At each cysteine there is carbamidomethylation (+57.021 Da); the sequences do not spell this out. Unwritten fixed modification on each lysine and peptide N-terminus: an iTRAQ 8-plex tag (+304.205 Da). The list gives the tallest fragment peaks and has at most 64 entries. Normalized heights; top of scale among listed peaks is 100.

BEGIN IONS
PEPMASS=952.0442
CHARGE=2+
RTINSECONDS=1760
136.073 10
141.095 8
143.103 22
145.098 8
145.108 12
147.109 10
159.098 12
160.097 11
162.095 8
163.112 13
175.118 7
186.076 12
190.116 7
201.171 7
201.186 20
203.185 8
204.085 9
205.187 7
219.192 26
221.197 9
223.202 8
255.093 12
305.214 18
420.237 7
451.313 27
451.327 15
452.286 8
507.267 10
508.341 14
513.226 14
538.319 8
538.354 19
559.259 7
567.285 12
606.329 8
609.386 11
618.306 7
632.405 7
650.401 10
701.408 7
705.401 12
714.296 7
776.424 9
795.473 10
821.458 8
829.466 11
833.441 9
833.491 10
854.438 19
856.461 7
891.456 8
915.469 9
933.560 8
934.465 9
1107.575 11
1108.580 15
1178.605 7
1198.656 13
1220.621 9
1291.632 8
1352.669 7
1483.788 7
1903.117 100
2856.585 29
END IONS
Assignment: DSVVAGFQWASK
Est. probability: 99%
Modified residues: only the fixed ones; Cleavages seen: 8 of 11; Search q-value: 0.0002
Assignments: 451.313 (y1), 538.354 (y2), 609.386 (y3), 795.473 (y4), 1198.656 (y8), 1483.788 (y11), 420.237 (b1), 507.267 (b2), 606.329 (b3), 705.401 (b4), 1108.580 (b8)

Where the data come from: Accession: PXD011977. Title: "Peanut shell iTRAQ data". Species: Arachis hypogaea. Experimental condition: run type: fraction series; material: shell; extract: high-pH reversed-phase peptide fraction; itraq channels: mixed treatment conditions. Proteolysis was carried out with trypsin. Measured on TripleTOF 5600.